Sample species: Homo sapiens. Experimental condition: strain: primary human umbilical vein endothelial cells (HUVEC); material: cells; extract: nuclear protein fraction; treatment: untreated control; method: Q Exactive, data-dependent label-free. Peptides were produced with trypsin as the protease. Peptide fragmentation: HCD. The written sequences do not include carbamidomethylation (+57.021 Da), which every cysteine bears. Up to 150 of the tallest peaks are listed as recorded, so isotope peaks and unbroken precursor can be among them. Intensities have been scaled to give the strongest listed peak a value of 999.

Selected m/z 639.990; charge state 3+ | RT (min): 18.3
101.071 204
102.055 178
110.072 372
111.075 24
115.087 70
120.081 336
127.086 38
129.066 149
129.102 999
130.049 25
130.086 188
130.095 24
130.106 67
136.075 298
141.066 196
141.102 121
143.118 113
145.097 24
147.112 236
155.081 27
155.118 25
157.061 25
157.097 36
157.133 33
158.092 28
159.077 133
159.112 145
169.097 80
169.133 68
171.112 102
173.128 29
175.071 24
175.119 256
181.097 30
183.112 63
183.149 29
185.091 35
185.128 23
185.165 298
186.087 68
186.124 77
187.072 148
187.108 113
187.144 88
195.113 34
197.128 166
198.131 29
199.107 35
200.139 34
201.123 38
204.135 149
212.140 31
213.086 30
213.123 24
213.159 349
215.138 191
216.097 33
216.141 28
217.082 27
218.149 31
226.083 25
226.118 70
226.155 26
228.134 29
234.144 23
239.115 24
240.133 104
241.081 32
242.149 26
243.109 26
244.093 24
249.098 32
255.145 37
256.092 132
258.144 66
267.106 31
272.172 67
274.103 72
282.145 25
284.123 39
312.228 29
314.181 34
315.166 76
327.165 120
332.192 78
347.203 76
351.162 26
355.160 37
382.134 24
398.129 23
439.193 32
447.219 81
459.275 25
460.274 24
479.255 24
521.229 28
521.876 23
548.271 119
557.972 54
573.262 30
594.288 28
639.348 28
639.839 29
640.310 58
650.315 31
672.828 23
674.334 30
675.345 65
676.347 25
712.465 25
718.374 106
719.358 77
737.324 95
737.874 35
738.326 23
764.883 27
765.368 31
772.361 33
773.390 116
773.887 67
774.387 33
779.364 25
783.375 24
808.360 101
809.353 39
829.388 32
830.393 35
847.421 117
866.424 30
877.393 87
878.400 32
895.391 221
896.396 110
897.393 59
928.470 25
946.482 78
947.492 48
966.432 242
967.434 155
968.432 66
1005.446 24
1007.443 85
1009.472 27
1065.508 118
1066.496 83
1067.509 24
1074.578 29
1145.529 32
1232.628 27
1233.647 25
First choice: ADSVANQGTKVEGITN[+0.9840]QGK (prob. 0.98)
Cleavages seen: 14 of 18
From protein: Ribosome-binding protein 1 (RRBP1, Q9P2E9)
Position in protein: 550-568
Neutral mass: 1916.948 Da
Order not fixed by the main ion series: A1-D2, N6-Q7, G8-T9, G13-I14
Ion assignments:
101.071  Q immonium
102.055  E immonium
129.102  y1-H2O
130.086  y1-NH3
147.112  y1
159.077  a2
186.124  y2-H2O
187.072  b2
187.108  y2-NH3
204.135  y2
240.133  int SVA-H2O
256.092  b3-H2O
258.144  int SVA
274.103  b3
314.181  y3-H2O
315.166  y3-NH3
332.192  y3
355.160  b4-H2O
447.219  y4
548.271  y5
718.374  y7
737.874  y14^2
764.883  y15-NH3^2
773.390  y15^2
773.887  y15^2 M+1
774.387  y15^2 M+2
830.393  y8-NH3
847.421  y8
928.470  y9-H2O
946.482  y9
947.492  y9 M+1
1074.578  y10
1232.628  y12